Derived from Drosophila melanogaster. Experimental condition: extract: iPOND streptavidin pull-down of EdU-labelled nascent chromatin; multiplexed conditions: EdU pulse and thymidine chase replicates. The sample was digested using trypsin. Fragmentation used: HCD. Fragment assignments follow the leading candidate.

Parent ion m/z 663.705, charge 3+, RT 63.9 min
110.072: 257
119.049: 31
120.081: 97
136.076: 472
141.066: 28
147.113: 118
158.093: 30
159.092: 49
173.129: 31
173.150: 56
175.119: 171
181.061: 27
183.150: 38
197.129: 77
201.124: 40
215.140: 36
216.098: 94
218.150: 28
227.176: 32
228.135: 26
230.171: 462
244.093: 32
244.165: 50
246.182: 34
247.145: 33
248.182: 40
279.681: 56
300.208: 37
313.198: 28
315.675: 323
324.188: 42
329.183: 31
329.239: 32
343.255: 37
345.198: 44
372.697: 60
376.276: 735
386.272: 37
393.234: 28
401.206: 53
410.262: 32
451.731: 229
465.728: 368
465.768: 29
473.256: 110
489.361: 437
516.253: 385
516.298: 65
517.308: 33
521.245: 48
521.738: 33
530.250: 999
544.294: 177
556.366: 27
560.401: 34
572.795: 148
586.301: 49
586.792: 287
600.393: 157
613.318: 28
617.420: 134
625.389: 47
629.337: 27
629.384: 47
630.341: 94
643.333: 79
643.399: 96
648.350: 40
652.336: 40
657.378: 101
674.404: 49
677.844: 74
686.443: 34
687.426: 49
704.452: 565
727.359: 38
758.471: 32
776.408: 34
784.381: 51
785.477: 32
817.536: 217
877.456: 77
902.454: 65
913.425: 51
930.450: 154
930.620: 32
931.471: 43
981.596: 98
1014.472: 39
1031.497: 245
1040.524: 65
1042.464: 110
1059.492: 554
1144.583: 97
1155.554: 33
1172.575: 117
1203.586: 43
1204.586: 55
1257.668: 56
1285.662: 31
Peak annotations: 376.276 y1 +K[TMT6plex], 489.361 y2 +I, 617.420 y3 +Q, 704.452 y4 +S, 817.536 y5 +L, 930.620 y6 +I, 386.272 b1 +[TMT6plex]-R, 630.341 b3 +ED, 315.675 b3²⁺, 372.697 b4²⁺ +N, 401.206 b5²⁺ +G, 930.450 b6 +E, 465.728 b6²⁺, 1059.492 b7 +E, 530.250 b7²⁺, 1172.575 b8 +I, 586.792 b8²⁺, 1285.662 b9 +L, 643.333 b9²⁺, 600.393 y3-NH3, 686.443 y4-H2O, 687.426 y4-NH3, 613.318 b3-NH3, 727.359 b4-NH3, 784.381 b5-NH3, 913.425 b6-NH3, 1042.464 b7-NH3, 521.245 b7-H2O²⁺, 521.738 b7-NH3²⁺, 1155.554 b8-NH3, 677.844 b10-H2O²⁺, 902.454 a6, 1031.497 a7, 1144.583 a8, 1257.668 a9, 173.129 int(LS-CO), 201.124 int(LS), 216.098 int(SQ), 227.176 int(IL), 329.183 int(LSQ), 230.171 whole tag
Best hit: [TMT6plex]-REDNGEEILSQIK[TMT6plex]
Chance of being right: 99%
Modifications: a TMT 6/10/11-plex tag on the N-terminus and a TMT 6/10/11-plex tag on K13; Cleavages seen: 11 of 12; Protein: LD06557p (mip40, Q7K159); Protein positions: 169-181; Neutral mass: 1988.093 Da